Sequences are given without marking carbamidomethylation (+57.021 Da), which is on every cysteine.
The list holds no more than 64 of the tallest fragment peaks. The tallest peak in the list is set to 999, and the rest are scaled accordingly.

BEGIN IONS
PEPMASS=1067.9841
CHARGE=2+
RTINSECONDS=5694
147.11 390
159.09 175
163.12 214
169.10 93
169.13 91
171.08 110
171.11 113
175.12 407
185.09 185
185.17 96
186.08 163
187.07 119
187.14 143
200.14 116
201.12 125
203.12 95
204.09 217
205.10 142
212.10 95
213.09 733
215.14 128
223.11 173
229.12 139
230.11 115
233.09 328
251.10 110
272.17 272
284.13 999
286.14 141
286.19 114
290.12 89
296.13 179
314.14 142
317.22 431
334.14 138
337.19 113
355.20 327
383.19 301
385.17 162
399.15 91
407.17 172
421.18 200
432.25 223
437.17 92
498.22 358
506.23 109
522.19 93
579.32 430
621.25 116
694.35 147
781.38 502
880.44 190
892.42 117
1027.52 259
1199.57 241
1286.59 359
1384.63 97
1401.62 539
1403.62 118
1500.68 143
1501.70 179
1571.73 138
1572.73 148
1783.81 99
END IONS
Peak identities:
  147.11 y1 +K
  317.22 y3 +GI
  432.25 y4 +D
  579.32 y5 +F
  694.35 y6 +D
  781.38 y7 +S
  880.44 y8 +V
  1027.52 y9 +F
  1199.57 y11 +GD
  1286.59 y12 +S
  1401.62 y13 +D
  1500.68 y14 +V
  1571.73 y15 +A
  1783.81 y17 +PD
  892.42 y17^2
  251.10 b2 +YS
  233.09 b2-H2O
  334.14 b3-H2O
  223.11 a2
  284.13 int(PDA)
  286.14 int(STP)
  296.13 int(TPD-H2O)
  314.14 int(TPD)
  383.19 int(PDAV)
  385.17 int(TPDA)
  498.22 int(PDAVD)
  1501.70 y14 isotope
  1572.73 y15 isotope
Rank 1: YSTPDAVDSGDFVSDFDGIK, probability 99%
PTMs: none
Elemental formula: C94H135N21O36
Calculated monoisotopic mass: 2133.9379 Da
Precursor mass error: +7.4 ppm
Intensity explained: 57%
Source protein: Hemerythrin-like domain-containing protein (KsCSTR_33310, Q1Q4G9)
Protein positions: 90-109
Protein's organism: Kuenenia stuttgartiensis

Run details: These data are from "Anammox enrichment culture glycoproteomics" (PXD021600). The study's record names Candidatus Kuenenia stuttgartensis and Candidatus Brocadia sapporoensis. Sample conditions: material: enrichment culture biomass. Proteolytic enzyme: trypsin. These are HCD spectra acquired on Q Exactive.